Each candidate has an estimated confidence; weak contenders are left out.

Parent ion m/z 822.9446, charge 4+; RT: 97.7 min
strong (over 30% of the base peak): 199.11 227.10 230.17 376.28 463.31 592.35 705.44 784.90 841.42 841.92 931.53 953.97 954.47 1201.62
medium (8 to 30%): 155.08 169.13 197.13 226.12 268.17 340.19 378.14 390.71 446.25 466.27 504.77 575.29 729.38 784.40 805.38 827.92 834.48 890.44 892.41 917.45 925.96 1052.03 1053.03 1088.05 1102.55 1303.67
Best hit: (+229.16)-SEEETSPLVTHQNPAGPVAIAPELESK(+229.16)
Assignment confidence: 99%
Elemental formula: C138[13C]8H236N34[15N]2O49
Monoisotopic mass: 3287.7291 Da
Share of listed intensity explained: 69%
Backbone bonds with an ion: 16 of 26
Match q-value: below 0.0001
Neutral mass: 3287.749 Da
Stretches of unproven order: S1-E2, E4-T5, P7-L8, T10-Q12, P14-G16, P17-V18, A19-A21
Peak labels: 931.53 = y6 | 463.31 = y2 | 230.17 = whole tag | 376.28 = y1 | 592.35 = y3 | 227.10 = internal PE | 705.44 = y4 | 841.42 = b13++ | 953.97 = b16++ | 199.11 = internal PE-CO | 1201.62 = b9 | 784.90 = b12++ iso1 | 169.13 = internal PV-CO | 892.41 = b6 | 1102.55 = b8 | 784.40 = b12++ | 834.48 = y5 | 805.38 = b5 | 197.13 = internal PV | 340.19 = internal PEL | 575.29 = b3 | 226.12 = internal PAG | 466.27 = y6++ | 155.08 = internal GP | 446.25 = b2 | 268.17 = internal PVA | 1052.03 = b18++

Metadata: Origin (species): Mus musculus. The sample: material: spinal cord, Triton X-100 insoluble fraction; extract: 0.5% Triton X-100 insoluble fraction. Enzyme used for proteolysis: trypsin. Source instrument: Orbitrap Fusion Lumos.